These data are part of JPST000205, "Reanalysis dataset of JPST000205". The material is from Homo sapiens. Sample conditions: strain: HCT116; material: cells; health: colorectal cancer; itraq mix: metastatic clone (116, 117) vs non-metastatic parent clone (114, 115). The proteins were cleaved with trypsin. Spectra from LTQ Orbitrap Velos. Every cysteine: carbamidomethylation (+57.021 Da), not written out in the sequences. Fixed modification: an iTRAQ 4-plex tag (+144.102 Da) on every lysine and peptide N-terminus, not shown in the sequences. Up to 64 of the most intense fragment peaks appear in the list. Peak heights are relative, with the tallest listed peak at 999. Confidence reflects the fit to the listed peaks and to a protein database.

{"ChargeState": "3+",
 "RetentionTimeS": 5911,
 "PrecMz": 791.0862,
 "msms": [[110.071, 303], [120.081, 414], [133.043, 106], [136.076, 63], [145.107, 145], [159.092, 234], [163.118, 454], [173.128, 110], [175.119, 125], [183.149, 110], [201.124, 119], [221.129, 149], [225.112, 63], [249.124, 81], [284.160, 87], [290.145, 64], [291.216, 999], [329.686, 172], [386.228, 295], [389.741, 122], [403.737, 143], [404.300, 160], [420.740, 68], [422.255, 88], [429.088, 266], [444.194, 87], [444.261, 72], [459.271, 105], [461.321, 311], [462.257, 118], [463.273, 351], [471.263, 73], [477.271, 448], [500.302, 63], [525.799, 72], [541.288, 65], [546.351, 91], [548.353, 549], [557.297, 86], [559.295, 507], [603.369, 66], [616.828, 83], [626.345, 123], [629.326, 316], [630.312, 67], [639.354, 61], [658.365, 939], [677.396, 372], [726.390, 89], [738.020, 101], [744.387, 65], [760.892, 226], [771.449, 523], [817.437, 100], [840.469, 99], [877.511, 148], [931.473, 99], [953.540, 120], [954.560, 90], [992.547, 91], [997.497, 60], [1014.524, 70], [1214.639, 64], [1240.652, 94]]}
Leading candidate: GQTQVLCTVTFDSLESGIK
Conf.: confident
Alternative assignments: none in contention
Mass error: +1.0 ppm
Share of listed intensity explained: 50%
Source protein: Polyribonucleotide nucleotidyltransferase 1, mitochondrial (PNPT1, Q8TCS8)
Protein's organism: Homo sapiens
Order taken from the database: G1-Q4, T8-V9, T10-F11, S13-L14
Fragment matches: {"291.216": "y(1)", "404.300": "y(2)", "461.321": "y(3)", "548.353": "y(4)", "677.396": "y(5)", "877.511": "y(7)", "992.547": "y(8)", "1240.652": "y(10)", "559.295": "b(4)", "658.365": "b(5)", "771.449": "b(6)", "931.473": "b(7)", "541.288": "b(4)-H2O", "1014.524": "b(8)-H2O", "1214.639": "b(10)-H2O", "173.128": "internal-TV-CO", "201.124": "internal-TV", "221.129": "internal-TF-CO", "249.124": "internal-TF", "120.081": "imm. F", "133.043": "imm. C(cam)"}